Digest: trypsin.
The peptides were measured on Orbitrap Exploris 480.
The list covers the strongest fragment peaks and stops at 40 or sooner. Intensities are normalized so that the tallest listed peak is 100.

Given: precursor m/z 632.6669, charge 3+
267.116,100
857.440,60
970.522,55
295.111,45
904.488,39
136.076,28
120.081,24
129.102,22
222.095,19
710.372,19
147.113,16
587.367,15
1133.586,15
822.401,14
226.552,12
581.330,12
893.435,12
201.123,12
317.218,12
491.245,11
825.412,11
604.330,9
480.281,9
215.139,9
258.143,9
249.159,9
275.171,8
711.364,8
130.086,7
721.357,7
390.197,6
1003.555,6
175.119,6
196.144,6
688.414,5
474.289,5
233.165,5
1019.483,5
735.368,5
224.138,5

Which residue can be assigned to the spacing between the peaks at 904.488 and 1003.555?
gap=99.067; residue=valine (V); residue mass=99.068

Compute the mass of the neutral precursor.
Neutral mass: 1894.979 Da; formula: (m/z − 1.00728) × 3.

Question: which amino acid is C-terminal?
It is lysine (K).

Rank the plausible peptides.
RIFGITTDVASMITDQK
Match confidence: 0.99
Alternatives: none close

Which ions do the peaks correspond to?
- 120.081: immonium F
- 129.102: y1-H2O
- 130.086: y1-NH3
- 147.113: y1
- 258.143: y2-NH3
- 275.171: y2
- 390.197: y3
- 491.245: y4
- 587.367: b5
- 604.330: y5
- 688.414: b6
- 735.368: y6
- 822.401: y7
- 893.435: y8
- 904.488: b8
- 1003.555: b9
Further peaks fit a co-eluting peptide: MYIFETYGLK, 2+, precursor 632.82. Ions: b2 295.111, y3 317.218, y4 480.281, y5 581.330, y6 710.372, y7 857.440, y8 970.522, y9 1133.586